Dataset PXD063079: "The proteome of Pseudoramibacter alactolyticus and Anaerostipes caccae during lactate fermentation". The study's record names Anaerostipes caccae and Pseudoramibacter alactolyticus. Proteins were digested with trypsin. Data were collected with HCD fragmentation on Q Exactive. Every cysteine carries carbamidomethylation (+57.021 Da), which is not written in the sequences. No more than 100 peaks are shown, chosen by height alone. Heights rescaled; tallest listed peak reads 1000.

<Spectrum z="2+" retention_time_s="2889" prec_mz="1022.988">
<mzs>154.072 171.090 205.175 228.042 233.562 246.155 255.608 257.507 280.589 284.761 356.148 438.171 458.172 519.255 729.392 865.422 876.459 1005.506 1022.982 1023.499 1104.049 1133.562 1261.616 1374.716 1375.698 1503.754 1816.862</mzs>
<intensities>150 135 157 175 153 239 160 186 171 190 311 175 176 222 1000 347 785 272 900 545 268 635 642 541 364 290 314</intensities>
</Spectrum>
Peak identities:
246.155: y2 +AR
519.255: y5 +SGE
729.392: y7 +PL
876.459: y8 +F
1005.506: y9 +E
1133.562: y10 +Q
1261.616: y11 +Q
1374.716: y12 +L
1503.754: y13 +E
865.422: y15 2+ +PE
1816.862: y16 +S
356.148: int PEE
Candidates:
1. MPSPEELQQEFPLSGEAR (prob. 99%)
Formula: C88H137N23O31S | Calculated monoisotopic mass: 2043.9572 Da | Explained intensity: 59% | Bonds covered: 11 of 17 | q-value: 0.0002 | Order not fixed by the main ion series: M1-P2, P4-E5, P12-L13, S14-E16, A17-R18